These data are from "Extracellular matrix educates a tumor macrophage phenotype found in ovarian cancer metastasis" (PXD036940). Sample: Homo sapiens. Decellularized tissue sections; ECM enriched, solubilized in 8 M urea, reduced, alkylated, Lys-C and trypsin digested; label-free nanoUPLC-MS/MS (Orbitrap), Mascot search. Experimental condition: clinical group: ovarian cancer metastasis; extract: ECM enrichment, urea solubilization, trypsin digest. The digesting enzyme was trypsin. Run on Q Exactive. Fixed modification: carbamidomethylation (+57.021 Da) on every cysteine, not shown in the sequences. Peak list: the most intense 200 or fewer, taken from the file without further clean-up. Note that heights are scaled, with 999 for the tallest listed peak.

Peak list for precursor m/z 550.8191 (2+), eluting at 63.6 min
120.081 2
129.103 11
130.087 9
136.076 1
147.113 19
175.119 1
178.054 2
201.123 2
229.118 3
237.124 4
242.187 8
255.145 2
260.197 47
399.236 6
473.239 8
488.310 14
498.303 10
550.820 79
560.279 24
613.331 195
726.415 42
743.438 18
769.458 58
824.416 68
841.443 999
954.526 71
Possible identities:
#1 RLEVDIDIK: very high, 99%
Molecular formula: C48H85N13O16
Precursor error: -0.1 ppm
Cleavages seen: 6 of 8
Protein's organism: Homo sapiens
Neutral mass: 1099.624 Da
Residues the ladder does not order: R1-E3
Fragment assignments:
| m/z | ion |
|---|---|
| 841.443 | b7 |
| 613.331 | b5 |
| 550.820 | p^2+ |
| 954.526 | b8 |
| 824.416 | b7-NH3 |
| 260.197 | y2 |
| 726.415 | b6 |
| 147.113 | y1 |
| 488.310 | y4 |
| 129.103 | y1-H2O |
| 498.303 | b4 |
| 130.087 | y1-NH3 |
| 242.187 | y2-H2O |
| 399.236 | b3 |
| 229.118 | internal-EV |
| 201.123 | internal-EV-CO |